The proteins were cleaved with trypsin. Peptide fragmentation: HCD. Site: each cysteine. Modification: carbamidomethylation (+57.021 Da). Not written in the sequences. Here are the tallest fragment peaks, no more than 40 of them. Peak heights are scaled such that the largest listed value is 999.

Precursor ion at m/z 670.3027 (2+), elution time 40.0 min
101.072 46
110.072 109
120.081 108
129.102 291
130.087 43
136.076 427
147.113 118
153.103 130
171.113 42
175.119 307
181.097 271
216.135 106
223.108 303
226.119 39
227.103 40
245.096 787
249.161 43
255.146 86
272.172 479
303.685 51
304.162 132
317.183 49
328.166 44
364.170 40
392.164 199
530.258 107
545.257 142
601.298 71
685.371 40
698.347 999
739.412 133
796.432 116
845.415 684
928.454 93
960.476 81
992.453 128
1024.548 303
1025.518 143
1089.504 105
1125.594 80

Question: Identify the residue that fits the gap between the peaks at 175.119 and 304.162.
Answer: The spacing comes out at 129.043. That corresponds to glutamate (E), residue mass 129.043.

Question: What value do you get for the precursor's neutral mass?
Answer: Applying (m/z − 1.00728) × 2 yields 1338.591 Da.

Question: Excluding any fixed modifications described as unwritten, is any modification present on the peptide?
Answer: Yes, this peptide carries oxidation on M4.

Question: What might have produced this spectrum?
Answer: SYPM[Oxidation]FPAPEER
Est. probability: 0.99

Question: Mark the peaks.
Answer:
175.119 → y1
304.162 → y2
530.258 → y4
601.298 → y5
698.347 → y6
845.415 → y7
992.453 → y8
1089.504 → y9
545.257 → y9 2+
928.454 → y8-CH4SO
223.108 → a2
227.103 → PE internal
245.096 → PM[Oxidation] internal
392.164 → PM[Oxidation]F internal
120.081 → imm. F
136.076 → imm. Y
Probable second peptide in the scan: SKTPEIYLAYR, charge 2, m/z 670.86; its peaks: b2 216.135, b3 317.183, y5 685.371, y8 1024.548, y9 1125.594